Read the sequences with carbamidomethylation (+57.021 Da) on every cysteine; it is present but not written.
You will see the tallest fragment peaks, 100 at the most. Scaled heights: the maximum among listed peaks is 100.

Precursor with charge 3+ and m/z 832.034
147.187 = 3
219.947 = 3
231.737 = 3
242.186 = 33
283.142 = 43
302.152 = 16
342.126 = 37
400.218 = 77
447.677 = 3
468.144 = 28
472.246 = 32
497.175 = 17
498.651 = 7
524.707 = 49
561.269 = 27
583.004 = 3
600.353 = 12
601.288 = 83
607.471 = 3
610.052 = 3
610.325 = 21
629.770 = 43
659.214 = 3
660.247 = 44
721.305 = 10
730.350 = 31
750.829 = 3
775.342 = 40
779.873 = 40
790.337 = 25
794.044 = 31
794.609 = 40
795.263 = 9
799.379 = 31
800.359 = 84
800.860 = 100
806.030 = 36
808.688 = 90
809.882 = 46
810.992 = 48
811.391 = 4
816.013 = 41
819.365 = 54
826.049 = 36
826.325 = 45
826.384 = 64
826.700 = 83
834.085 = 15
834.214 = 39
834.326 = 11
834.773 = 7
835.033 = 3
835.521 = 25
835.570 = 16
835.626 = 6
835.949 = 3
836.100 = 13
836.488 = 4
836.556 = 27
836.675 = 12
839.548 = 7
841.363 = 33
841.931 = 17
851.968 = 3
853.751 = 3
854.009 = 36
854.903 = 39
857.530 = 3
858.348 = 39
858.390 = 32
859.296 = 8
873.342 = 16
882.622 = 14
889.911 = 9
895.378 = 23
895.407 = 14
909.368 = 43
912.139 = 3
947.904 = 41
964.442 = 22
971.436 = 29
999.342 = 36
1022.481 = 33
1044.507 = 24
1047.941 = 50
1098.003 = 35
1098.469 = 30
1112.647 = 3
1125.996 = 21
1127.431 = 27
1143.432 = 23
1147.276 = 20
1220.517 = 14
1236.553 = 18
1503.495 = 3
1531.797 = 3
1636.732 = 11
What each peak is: y4 = 472.246 | y5 +E = 601.288 | y7 +QE = 858.390 | y14^2 = 800.359 | y18^2 = 1047.941 | b4 = 400.218 | b8 = 895.378 | b15 = 1636.732 | y7-NH3 = 841.363 | b3-H2O = 283.142 | precursor-H3PO4^3 = 799.379 | y14^2 isotope = 800.860
Top hit: ATQVGEKT[Phospho]PKDESANQEEPEAR, 0.85; alternatively AT[Phospho]QVGEKTPKDESANQEEPEAR, 0.05
The site of the modification is ambiguous.
PTMs: phosphorylation on T8; Formula: C98H161N30O44P; Theoretical neutral mass: 2493.1021 Da; Intensity explained: 23%; Backbone bonds with an ion: 5 of 21; Observed mass: 2493.080 Da

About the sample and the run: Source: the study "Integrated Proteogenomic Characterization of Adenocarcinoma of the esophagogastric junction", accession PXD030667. organism=Homo sapiens. Digestion protease: trypsin. Instrument | autoflex.